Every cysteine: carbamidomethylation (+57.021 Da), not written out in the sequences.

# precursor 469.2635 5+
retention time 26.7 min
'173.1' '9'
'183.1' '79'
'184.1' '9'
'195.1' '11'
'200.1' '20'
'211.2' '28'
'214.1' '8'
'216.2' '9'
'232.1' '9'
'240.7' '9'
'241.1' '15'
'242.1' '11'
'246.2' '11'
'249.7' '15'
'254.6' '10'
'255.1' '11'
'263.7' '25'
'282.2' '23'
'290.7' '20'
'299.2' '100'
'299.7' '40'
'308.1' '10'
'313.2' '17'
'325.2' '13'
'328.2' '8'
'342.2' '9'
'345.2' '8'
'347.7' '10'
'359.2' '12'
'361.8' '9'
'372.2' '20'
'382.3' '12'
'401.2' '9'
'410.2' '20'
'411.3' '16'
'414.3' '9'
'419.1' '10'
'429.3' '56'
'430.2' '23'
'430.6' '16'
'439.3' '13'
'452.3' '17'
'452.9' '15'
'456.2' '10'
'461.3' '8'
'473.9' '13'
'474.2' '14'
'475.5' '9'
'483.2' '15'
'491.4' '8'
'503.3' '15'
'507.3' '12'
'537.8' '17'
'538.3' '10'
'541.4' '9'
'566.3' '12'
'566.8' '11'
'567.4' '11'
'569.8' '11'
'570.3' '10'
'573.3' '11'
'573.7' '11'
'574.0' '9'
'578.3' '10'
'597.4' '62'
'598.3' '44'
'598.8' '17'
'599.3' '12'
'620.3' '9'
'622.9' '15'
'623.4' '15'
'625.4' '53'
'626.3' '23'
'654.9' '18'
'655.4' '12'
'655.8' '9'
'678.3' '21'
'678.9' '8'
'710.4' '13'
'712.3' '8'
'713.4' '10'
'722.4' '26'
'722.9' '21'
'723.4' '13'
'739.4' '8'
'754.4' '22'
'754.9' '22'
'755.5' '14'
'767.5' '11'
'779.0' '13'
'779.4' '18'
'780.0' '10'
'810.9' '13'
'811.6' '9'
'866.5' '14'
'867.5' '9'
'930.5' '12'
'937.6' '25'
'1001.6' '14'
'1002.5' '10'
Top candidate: SQRGPVPLAQLGHAVQRPVGM[Oxidation]K [0.99]
Molecular formula: C101H172N34O28S
Share of listed intensity explained: 19%
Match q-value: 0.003
Source protein: Nucleoplasmin-like domain-containing protein (CHLRE_12g551050v5, A0A2K3D658)
Protein positions: 326-347
Protein's organism: Chlamydomonas reinhardtii
Peak labels: a6 597.4, b4 429.3, b6 625.4, b7 722.4, b6 isotope 626.3, y14++ 754.4, b3 372.2, y12++ 654.9, y9 1001.6, y8 930.5, y9 isotope 1002.5, b2 216.2

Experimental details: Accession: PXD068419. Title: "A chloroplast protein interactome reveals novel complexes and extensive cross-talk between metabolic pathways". The sample analysed here came from Chlamydomonas reinhardtii. Affinity purification-mass spectrometry of Venus-3xFLAG-tagged chloroplast proteins in Chlamydomonas reinhardtii was used to map chloroplast protein-protein interactions. Each tagged bait line was purified twice from independently grown cultures, and co-purifying proteins were identified by LC-MS/MS. The digestion used trypsin. Acquisition instrument: Orbitrap Fusion Lumos. Low-resolution MS/MS; allow 0.5 m/z on fragment masses.